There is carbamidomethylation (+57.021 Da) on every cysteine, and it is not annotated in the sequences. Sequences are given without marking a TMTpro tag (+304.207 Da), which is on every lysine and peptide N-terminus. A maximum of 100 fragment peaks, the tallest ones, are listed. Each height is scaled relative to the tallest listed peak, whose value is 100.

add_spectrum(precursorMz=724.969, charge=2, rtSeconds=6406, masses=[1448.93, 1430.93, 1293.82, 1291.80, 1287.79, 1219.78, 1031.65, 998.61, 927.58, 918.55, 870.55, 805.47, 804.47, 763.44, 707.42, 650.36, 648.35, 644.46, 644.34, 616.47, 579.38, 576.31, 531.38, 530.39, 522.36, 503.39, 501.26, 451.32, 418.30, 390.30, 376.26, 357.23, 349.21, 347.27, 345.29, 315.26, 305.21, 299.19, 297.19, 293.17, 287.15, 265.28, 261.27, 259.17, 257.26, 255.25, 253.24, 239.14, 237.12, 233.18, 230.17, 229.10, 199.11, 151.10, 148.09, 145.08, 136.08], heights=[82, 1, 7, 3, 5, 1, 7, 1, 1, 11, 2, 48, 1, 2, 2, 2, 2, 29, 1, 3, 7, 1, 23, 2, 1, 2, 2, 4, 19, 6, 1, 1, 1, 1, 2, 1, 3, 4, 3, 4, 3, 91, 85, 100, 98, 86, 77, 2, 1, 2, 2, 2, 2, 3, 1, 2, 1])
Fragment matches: 305.21: intact tag | 390.30: a(1)+ | 418.30: b(1)+ | 451.32: y(1)+ | 503.39: a(2)+ | 522.36: y(2)+ | 531.38: b(2)+ | 579.38: y(3)+ | 616.47: a(3)+ | 644.46: b(3)+ | 805.47: y(5)+ | 870.55: b(5)+ | 918.55: y(6)+ | 927.58: b(6)+ | 998.61: b(7)+ | 1031.65: y(7)+ | 1448.93: precursor+
Candidates:
* IILPEGAK (confidence 99%)
Modified residues: only the fixed ones
Calculated monoisotopic mass: 1447.9259 Da
Matched intensity: 29%
Order not fixed by the main ion series: P4-E5

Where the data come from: Species of origin: Cricetulus griseus. Sample details: run type: fraction series; strain: CHO-K1 GS; material: cells; extract: tryptic peptides, high pH reversed-phase fraction; fraction: fraction 3. The protease here was trypsin. Mass spectrometer: timsTOF Pro.